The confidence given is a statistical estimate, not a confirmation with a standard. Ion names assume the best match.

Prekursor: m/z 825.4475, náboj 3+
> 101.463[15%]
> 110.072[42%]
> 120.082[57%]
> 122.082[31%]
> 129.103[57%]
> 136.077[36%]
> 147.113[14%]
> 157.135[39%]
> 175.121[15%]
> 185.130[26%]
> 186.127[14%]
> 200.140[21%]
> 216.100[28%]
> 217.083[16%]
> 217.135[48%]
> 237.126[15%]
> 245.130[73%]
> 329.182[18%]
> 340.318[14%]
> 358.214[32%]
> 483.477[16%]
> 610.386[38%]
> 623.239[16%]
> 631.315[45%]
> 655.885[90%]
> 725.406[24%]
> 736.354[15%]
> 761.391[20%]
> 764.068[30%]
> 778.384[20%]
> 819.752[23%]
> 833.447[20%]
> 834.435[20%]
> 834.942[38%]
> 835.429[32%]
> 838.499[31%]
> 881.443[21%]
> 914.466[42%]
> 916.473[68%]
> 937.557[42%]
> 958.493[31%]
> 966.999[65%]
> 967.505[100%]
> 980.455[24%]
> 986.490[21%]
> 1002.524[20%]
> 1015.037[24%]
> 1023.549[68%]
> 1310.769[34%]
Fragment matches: y1 (147.11), y5 (610.39), y6 (725.41), y7 (838.50), y8 (937.56), y11 (1310.77), y11^2 (655.89), y14^2 (834.94), y15^2 (916.47), y16^2 (967.00), y17^2 (1023.55), y19^3 (764.07), b2 (185.13), y1-H2O (129.10), y3-NH3^2 (200.14), y16-NH3^2 (958.49), y17-NH3^2 (1015.04), a2 (157.14), internal PF-CO (217.14), internal PF (245.13), internal PFL (358.21), imm H (110.07), imm F (120.08), imm Y (136.08), y16^2 13C (967.51)
Suggested sequence: LAPFLTYDQDPYIVIDHGRLK
Match confidence: almost certain, 99%
Molecular formula: C116H176N28O32
Error: +8.1 ppm
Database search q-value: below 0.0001
Protein: UPF0182 protein DEACI_2539 (DEACI_2539, A0A8S0W8K1)
Position in protein: 555-575
Organism: Acididesulfobacillus acetoxydans
Precursor neutral mass: 2473.321 Da

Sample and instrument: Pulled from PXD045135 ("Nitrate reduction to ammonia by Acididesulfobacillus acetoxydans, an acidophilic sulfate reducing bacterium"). The sample was prepared from Acididesulfobacillus acetoxydans. Experimental condition: strain: DSM 29876; material: cells; medium: anoxic basal medium with glycerol and yeast extract; time: mid-exponential phase; treatment: nitrate as electron acceptor (20 mM nitrate). Digested with trypsin. MS/MS on Orbitrap Exploris 480, fragmentation by HCD.